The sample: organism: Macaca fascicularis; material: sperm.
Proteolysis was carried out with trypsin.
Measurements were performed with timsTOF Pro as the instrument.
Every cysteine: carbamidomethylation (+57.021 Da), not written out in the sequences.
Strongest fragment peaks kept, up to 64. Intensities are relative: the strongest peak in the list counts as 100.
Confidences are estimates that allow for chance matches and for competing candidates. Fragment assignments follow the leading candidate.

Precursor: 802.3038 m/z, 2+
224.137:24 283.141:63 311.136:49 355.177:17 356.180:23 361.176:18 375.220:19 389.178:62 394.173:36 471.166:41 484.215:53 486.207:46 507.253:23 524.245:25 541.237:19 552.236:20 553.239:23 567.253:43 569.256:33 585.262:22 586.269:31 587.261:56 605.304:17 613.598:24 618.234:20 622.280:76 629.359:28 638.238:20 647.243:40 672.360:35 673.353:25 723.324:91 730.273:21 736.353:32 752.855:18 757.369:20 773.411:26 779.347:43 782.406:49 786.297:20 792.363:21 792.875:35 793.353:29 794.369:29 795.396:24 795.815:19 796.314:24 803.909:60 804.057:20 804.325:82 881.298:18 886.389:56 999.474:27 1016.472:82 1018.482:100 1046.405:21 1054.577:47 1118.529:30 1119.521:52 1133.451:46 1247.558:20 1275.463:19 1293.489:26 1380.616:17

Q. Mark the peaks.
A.
394.173 y3 +SCK
507.253 y4 +L
622.280 y5 +N[Deamidated]
723.324 y6 +T
886.389 y7 +Y
1133.451 y9 +SC
1293.489 y10 +C
647.243 y10++
311.136 b2 +FY
471.166 b3 +C
1275.463 y10-H2O
638.238 y10-H2O++
283.141 a2

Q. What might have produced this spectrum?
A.
1. FYCSCYTN[Deamidated]LSCK | 0.99

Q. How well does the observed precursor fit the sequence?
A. The calculated m/z comes out at 802.3149, for an error of -13.9 ppm.